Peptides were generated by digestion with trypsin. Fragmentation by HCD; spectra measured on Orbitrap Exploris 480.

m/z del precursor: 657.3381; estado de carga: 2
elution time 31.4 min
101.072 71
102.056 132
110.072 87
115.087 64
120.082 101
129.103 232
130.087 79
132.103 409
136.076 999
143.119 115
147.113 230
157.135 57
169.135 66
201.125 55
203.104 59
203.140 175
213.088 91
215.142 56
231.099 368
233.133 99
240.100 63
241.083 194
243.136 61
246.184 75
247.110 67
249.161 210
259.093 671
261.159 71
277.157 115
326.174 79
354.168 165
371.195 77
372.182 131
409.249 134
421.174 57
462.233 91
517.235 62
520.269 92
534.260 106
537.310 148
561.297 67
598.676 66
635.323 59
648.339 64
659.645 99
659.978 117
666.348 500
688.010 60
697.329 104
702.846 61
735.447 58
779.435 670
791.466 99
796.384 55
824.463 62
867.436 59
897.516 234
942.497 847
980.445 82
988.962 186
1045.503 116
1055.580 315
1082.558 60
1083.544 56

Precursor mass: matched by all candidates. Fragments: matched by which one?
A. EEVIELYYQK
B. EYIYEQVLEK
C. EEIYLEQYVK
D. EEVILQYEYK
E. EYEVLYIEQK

C, EEIYLEQYVK.

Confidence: secure
Matched peaks: 101.072: immonium Q, 102.056: a1, 129.103: y1-H2O, 130.087: y1-NH3, 136.076: immonium Y, 147.113: y1, 215.142: internal EI-CO, 231.099: a2, 241.083: b2-H2O, 243.136: internal EI, 246.184: y2, 249.161: internal IY-CO, 259.093: b2, 277.157: internal IY, 354.168: b3-H2O, 371.195: internal LEQ, 372.182: b3, 409.249: y3, 421.174: internal EQY, 517.235: b4-H2O, 534.260: internal YLEQ, 537.310: y4, 648.339: parent-H2O++, 666.348: y5, 779.435: y6, 942.497: y7, 1055.580: y8